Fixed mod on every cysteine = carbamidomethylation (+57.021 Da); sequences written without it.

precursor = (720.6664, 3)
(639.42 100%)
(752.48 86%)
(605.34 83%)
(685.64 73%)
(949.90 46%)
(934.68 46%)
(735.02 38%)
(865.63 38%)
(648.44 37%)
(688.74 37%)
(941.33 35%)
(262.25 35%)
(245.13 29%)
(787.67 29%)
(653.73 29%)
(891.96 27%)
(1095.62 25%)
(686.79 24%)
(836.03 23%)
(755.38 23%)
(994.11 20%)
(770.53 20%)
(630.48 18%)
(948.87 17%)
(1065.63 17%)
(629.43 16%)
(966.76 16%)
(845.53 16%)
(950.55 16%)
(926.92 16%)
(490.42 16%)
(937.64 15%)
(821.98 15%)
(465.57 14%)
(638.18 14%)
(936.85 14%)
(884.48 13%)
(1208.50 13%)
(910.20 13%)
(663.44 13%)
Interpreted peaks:
262.25 → y(2)+ +SR
490.42 → y(4)+ +EV
605.34 → y(5)+ +D
752.48 → y(6)+ +M[Oxidation]
865.63 → y(7)+ +L
966.76 → y(8)+ +T
1095.62 → y(9)+ +E
629.43 → b(5)+
787.67 → b(7)+ +AS
934.68 → b(8)+ +F
1065.63 → b(9)+ +M
648.44 → b(11)++ +ET
836.03 → b(14)++ +LM[Oxidation]D
949.90 → b(16)++ +EV
770.53 → b(7)-NH3+
639.42 → b(11)-H2O++
941.33 → b(16)-H2O++
Proposed sequence: RCQALASFMETLM[Oxidation]DEVSR
Est. probability: 99%
Mods: oxidation on M13
Molecular formula: C88H146N26O31S3
Mass error: -1.7 ppm
Intensity explained: 57%
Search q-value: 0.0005
Observed mass: 2158.977 Da

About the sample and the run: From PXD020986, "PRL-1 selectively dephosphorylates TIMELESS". Taxon: Drosophila melanogaster. Sample conditions: strain: S2; material: cells, immunoprecipitated gel band. Peptides were generated by digestion with trypsin. Instrument used: LTQ Orbitrap Elite. Fragmentation used: CID. MS2 resolution: low (0.5 m/z tolerance).